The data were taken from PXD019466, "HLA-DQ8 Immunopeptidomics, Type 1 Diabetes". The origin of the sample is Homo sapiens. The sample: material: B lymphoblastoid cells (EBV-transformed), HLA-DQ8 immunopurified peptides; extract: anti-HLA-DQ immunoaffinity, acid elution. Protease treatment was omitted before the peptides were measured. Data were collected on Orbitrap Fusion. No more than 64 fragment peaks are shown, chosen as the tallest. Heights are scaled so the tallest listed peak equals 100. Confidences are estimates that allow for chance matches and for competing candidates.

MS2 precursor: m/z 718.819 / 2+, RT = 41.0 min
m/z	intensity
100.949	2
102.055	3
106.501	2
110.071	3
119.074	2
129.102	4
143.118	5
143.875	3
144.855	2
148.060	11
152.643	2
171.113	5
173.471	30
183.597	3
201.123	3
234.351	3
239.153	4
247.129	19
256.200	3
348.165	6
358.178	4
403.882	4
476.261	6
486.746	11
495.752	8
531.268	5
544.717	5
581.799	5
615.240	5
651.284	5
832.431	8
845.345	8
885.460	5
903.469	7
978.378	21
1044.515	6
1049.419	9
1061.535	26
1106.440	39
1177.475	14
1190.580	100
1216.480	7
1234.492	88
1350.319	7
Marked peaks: 615.24 (b6) | 978.38 (b9 +TFD) | 1049.42 (b10 +A) | 1106.44 (b11 +G) | 1177.48 (b12 +A) | 1234.49 (b13 +G) | 845.35 (b8-H2O) | 544.72 (b11-H2O++) | 1216.48 (b13-H2O) | 110.07 (imm. H)
What it could be: {"SDTHSSTFDAGAGIA": "probable, 90%"}
Chemical formula: C59H89N17O25; Monoisotopic mass: 1435.6216 Da; Matched intensity: 38%; Bonds covered: 6 of 14; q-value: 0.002; From protein: Glyceraldehyde-3-phosphate dehydrogenase (GAPDH, P04406); Protein positions: 288-302; Neutral mass: 1435.623 Da